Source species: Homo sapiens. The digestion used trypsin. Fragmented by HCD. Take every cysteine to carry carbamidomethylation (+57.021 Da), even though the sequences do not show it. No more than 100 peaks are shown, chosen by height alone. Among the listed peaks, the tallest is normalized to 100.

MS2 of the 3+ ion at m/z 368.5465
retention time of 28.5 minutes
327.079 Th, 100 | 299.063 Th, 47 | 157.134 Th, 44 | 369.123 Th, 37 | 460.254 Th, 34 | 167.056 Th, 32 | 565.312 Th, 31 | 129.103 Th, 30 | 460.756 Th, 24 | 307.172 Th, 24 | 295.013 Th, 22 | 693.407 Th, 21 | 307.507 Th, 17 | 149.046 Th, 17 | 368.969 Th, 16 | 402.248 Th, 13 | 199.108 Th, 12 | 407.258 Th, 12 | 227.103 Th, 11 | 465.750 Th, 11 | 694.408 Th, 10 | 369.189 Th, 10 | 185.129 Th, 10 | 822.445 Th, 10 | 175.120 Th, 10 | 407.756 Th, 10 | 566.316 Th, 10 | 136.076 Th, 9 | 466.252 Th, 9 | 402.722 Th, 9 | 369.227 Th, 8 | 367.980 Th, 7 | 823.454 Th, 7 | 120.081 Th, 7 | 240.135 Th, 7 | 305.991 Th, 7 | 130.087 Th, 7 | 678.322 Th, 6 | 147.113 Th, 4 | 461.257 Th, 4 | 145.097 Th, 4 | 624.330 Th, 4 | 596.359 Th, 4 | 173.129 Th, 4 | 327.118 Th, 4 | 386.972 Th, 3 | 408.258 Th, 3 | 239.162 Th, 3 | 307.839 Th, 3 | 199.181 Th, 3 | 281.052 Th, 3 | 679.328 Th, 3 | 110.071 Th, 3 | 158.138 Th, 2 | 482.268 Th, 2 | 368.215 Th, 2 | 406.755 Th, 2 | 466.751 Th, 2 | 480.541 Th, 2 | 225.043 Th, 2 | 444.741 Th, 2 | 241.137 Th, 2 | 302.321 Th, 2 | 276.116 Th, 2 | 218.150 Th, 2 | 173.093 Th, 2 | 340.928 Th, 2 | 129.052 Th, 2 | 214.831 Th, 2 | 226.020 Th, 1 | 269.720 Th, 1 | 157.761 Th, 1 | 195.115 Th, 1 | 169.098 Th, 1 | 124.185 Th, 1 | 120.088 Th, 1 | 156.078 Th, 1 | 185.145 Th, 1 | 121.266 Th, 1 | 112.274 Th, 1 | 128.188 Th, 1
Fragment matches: y1 = 175.12 | y4 = 402.25 | y5 = 565.31 | y6 = 693.41 | y7 = 822.45 | y8++ = 460.25 | y8+++ = 307.17 | b2 = 185.13 | y7-H2O++ = 402.72 | a2 = 157.13 | imm. Y = 136.08 | a2 iso1 = 158.14 | y8+++ iso1 = 307.51 | y8+++ iso2 = 307.84 | y8++ iso1 = 460.76 | y8++ iso2 = 461.26 | y5 iso1 = 566.32 | y6 iso1 = 694.41 | y7 iso1 = 823.45
Best hit: AIPEKYGAVR - 99%
Mass error: +3.8 ppm
From protein: E3 SUMO-protein ligase ZBED1 (ZBED1, O96006)
Organism: Homo sapiens